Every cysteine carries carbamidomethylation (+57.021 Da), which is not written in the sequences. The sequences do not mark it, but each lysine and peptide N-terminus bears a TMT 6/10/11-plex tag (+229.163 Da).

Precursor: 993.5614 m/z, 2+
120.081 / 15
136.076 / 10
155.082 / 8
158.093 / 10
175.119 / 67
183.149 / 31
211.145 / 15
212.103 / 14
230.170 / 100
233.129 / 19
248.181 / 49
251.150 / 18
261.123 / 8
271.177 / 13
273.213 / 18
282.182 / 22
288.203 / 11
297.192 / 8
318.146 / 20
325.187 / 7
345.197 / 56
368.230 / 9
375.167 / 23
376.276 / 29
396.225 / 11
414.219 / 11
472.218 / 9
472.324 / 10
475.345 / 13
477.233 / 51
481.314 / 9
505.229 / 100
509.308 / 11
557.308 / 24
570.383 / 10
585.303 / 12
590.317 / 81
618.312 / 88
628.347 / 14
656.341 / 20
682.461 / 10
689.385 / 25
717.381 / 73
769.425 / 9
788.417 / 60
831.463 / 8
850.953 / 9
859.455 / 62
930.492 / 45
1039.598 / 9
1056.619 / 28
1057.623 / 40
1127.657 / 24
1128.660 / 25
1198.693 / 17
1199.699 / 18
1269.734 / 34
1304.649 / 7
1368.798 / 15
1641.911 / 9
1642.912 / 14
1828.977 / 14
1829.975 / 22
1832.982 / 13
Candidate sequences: {"DCLVAAAPYGGPIALLR": "high"}
Mods: only the fixed ones; Elemental formula: C87[13C]4H149N22[15N]O24S; Calculated mass: 1985.0971 Da; Mass error: +5.6 ppm; Share of listed intensity explained: 77%; Cleavages seen: 11 of 16; Organism: Mus musculus; Order not fixed by the main ion series: P8-G11, P12-I13, A14-L15
Assignments: 136.08 immonium Y, 155.08 int. GP, 158.09 y1-NH3, 175.12 y1, 183.15 int. PI-CO, 211.15 int. PI, 212.10 int. GGP, 230.17 cleaved tag, 233.13 int. PY-CO, 261.12 int. PY, 271.18 y2-NH3, 282.18 int. PIA, 288.20 y2, 318.15 int. PYG, 325.19 int. GGPI, 345.20 b1, 375.17 int. PYGG, 472.22 int. PYGGP, 472.32 y4, 477.23 a2, 505.23 b2, 585.30 int. PYGGPI, 590.32 a3, 618.31 b3, 682.46 y6, 689.39 a4, 717.38 b4, 788.42 b5, 831.46 a6, 859.46 b6, 930.49 b7, 1039.60 y10-NH3, 1056.62 y10, 1127.66 y11, 1128.66 y11 M+1, 1198.69 y12, 1199.70 y12 M+1, 1269.73 y13, 1304.65 b11, 1368.80 y14, 1641.91 y16, 1642.91 y16 M+1

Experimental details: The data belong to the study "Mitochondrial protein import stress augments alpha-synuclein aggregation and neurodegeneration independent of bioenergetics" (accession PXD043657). Sample origin: Mus musculus. Sample conditions: material: spinal cord, Triton X-100 insoluble fraction; extract: 0.5% Triton X-100 insoluble fraction. Digestion protease: trypsin. MS used: Orbitrap Fusion Lumos.